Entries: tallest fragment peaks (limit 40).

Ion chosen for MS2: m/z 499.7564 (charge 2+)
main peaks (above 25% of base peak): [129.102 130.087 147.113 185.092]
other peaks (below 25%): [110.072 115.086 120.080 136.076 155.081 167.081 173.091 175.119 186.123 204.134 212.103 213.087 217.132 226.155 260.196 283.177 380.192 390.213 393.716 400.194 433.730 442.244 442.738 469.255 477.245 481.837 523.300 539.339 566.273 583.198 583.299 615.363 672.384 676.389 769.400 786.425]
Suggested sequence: DPNGPKWGK (prob. 99%)
Modified residues: none
Error: +0.1 ppm
Explained intensity: 70%
Fragment matches:
mz,ion
129.102,y1-H2O
130.087,y1-NH3
147.113,y1
155.081,internal GP
185.092,a2
186.123,y2-H2O
204.134,y2
212.103,internal PN
213.087,b2
226.155,internal PK
283.177,internal GPK
390.213,y3
393.716,y7^2
433.730,y8-NH3^2
442.244,y8^2
469.255,internal GPKW
615.363,y5
672.384,y6
769.400,y7-NH3
786.425,y7

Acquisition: Conditions of this sample: run type: standard. Acquired with HCD fragmentation. The sample consists of synthetic peptides.